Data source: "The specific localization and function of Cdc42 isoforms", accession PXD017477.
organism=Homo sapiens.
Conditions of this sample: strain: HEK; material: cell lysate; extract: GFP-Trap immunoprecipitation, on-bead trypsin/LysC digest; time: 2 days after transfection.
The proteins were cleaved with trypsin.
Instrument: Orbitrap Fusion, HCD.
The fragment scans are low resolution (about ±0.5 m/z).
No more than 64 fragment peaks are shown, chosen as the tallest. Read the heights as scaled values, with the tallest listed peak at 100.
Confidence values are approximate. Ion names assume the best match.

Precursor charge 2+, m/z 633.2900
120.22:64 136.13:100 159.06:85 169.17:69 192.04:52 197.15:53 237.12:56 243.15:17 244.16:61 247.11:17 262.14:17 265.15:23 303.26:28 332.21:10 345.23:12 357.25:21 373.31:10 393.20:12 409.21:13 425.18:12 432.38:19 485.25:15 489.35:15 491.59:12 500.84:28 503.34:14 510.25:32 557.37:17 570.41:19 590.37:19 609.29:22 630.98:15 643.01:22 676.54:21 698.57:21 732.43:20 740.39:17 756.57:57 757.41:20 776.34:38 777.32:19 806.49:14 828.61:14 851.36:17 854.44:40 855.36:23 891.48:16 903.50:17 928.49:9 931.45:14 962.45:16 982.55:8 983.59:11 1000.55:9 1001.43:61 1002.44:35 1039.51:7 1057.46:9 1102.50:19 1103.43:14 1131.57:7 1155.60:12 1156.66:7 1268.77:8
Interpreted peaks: immonium F at 120.22 | y8 at 1001.43 | a2 at 237.12 | y7 at 854.44 | y8 M+1 at 1002.44 | y4 at 510.25 | b2 at 265.15 | y7 M+1 at 855.36 | y5 at 609.29 | y9 at 1102.50 | b2-H2O at 247.11 | y6 at 740.39 | y9 M+1 at 1103.43 | y3 at 409.21
Best hit: YTFNMVTMMK (firm, 99%)
Mods: none; Theoretical neutral mass: 1264.5654 Da; Explained intensity: 28%; Protein: Ubiquitin carboxyl-terminal hydrolase 34 (USP34, Q70CQ2); Species: Homo sapiens; Neutral mass: 1264.565 Da; Residues the ladder does not order: M8-K10